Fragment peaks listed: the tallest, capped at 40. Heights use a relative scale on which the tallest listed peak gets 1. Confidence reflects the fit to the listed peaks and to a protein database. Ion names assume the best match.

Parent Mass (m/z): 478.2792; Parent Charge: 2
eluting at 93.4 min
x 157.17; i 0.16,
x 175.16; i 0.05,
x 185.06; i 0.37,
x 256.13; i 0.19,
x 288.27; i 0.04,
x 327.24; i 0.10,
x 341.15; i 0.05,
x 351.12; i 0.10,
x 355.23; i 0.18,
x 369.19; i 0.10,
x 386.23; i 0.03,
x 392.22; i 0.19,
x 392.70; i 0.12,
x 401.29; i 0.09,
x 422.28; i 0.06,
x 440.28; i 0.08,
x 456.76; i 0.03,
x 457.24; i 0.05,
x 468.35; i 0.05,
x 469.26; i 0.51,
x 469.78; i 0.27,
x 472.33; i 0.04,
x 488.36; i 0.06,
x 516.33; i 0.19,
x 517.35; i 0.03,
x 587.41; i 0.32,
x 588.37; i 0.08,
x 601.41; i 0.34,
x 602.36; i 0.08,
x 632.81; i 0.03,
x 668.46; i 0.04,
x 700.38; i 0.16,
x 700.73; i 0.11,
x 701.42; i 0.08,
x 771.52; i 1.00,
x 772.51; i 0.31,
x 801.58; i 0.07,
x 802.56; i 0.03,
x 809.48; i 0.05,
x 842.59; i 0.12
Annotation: 175.16 = y1 +R, 288.27 = y2 +L, 401.29 = y3 +L, 516.33 = y4 +D, 587.41 = y5 +A, 700.38 = y6 +L, 801.58 = y7 +T, 256.13 = b3 +GPT, 369.19 = b4 +L, 440.28 = b5 +A, 668.46 = b7 +DL, 157.17 = y1-H2O, 392.22 = y7-H2O(2+), 422.28 = b5-H2O, 341.15 = a4, 351.12 = b4-H2O or y6(2+), 469.26 = precursor-H2O(2+), 517.35 = y4 isotope, 588.37 = y5 isotope, 802.56 = y7 isotope
Match: GPTLADLLR, almost certain, 99%
PTMs: none
Precursor mass error: -6.3 ppm
Measured neutral mass: 954.544 Da
Order taken from the database: G1-P2

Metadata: Material from Prymnesium parvum was analysed. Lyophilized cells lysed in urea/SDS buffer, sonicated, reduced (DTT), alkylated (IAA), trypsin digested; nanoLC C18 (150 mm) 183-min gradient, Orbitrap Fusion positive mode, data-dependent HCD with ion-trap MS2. Sample details: strain: 12B1; material: lyophilized cell pellet; extract: tryptic peptides (urea/SDS lysate). Proteolysis: trypsin. The instrument in this experiment was Orbitrap Fusion; ions were fragmented by CID. MS2 resolution: low (0.5 m/z tolerance).